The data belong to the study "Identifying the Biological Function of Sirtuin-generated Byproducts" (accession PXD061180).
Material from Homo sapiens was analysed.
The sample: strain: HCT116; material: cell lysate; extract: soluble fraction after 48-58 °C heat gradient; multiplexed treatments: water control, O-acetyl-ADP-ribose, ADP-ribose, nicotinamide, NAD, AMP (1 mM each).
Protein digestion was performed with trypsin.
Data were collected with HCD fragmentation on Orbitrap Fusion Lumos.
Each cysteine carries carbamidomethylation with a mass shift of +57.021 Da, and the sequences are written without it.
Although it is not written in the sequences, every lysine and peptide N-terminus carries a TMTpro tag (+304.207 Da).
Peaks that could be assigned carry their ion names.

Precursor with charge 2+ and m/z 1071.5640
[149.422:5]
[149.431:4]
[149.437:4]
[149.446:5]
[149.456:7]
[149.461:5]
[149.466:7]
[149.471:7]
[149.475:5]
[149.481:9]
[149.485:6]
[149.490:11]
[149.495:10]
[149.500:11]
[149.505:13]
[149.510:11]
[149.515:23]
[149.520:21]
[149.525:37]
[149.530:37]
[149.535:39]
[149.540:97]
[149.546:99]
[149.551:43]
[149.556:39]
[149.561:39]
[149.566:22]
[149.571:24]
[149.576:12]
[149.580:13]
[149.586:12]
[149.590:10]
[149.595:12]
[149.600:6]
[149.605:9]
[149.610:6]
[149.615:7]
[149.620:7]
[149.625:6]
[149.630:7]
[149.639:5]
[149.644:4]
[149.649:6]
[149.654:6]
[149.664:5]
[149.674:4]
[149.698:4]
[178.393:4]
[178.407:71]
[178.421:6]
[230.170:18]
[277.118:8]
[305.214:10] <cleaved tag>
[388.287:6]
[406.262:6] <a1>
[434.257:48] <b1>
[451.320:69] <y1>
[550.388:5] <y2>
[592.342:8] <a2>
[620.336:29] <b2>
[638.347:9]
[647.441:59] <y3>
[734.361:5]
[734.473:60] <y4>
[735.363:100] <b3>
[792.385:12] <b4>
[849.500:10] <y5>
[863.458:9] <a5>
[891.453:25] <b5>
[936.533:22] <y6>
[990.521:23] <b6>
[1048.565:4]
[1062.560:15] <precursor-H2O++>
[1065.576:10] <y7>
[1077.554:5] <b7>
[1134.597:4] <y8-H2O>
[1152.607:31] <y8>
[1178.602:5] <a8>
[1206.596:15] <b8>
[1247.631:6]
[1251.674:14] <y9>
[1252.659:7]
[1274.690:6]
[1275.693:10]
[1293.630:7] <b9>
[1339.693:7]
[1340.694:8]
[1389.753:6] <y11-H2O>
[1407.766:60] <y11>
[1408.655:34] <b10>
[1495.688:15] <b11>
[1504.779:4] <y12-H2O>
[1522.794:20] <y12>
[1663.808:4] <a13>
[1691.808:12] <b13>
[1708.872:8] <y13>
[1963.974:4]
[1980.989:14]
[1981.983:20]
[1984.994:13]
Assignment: EWN(+0.98)GVVSESDSPVK
Probability: 99%
Other possibilities: none
Modified residues: deamidation on N3; Elemental formula: C82[13C]14H150N18[15N]4O32; Monoisotopic mass: 2141.1138 Da; Error: -0.1 ppm; Matched intensity: 43%; Cleavages seen: 13 of 13; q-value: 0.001; Protein: DNA ligase 1 (LIG1, P18858); Position in protein: 41-54; Order not shown by the fragments: none